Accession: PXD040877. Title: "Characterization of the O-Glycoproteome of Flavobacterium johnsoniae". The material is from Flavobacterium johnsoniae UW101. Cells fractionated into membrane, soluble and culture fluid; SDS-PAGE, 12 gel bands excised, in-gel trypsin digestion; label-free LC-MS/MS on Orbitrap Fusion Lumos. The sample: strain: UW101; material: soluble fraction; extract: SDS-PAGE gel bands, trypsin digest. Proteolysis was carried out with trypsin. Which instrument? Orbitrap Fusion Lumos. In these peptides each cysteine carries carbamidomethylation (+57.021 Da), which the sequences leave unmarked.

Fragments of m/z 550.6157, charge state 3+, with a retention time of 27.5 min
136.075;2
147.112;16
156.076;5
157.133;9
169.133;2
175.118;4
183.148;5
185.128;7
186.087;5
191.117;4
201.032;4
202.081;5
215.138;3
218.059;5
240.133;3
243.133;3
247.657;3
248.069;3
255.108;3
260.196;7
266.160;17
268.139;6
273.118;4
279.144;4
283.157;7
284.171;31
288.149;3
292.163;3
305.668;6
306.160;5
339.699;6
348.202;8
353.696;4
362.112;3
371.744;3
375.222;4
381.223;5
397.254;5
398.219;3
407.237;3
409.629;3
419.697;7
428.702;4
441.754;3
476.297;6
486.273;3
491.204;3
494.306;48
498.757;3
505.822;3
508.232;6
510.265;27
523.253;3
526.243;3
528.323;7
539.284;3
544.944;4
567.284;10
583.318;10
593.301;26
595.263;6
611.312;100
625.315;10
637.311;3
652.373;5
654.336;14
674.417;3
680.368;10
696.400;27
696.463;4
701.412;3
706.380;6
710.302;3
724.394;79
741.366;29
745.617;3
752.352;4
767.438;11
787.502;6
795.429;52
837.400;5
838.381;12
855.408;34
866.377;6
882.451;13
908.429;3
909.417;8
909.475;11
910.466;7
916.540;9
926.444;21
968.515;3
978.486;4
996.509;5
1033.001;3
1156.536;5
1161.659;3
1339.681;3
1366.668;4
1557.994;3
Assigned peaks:
147.112  y1
284.171  y2
397.254  y3
494.306  y4
247.657  y4++
654.336  y5
741.366  y6
855.408  y7
926.444  y8
268.139  b2
381.223  b3
191.117  b3++
510.265  b4
611.312  b5
306.160  b5++
724.394  b6
795.429  b7
398.219  b7++
909.475  b8
996.509  b9
498.757  b9++
1156.536  b10
1366.668  b12
266.160  y2-H2O
476.297  y4-H2O
637.311  y5-NH3
837.400  y7-H2O
838.381  y7-NH3
419.697  y7-NH3++
908.429  y8-H2O
909.417  y8-NH3
593.301  b5-H2O
706.380  b6-H2O
353.696  b6-H2O++
583.318  a5
696.400  a6
767.438  a7
968.515  a9
544.944  parent-NH3+++
157.133  int(IA-CO)
185.128  int(IA)
186.087  int(AN)
202.081  int(NS)
215.138  int(TI)
243.133  int(LE)
248.069  int(SC)
255.108  int(ANS-H2O)
273.118  int(ANS)
348.202  int(PIH)
362.112  int(NSC)
508.232  int(CPIH)
Sequences that fit:
1) (pyro)-QRLETIANSCPIHK (prob. 0.99)
Molecular formula: C70H116N22O22S | Calculated monoisotopic mass: 1648.8355 Da | Matched intensity: 76% | Bonds covered: 12 of 13 | Source protein: OsmC family protein (Fjoh_3491, A5FE67) | Taxon: Flavobacterium johnsoniae | Neutral mass: 1648.825 Da | Order not fixed by the main ion series: Q1-R2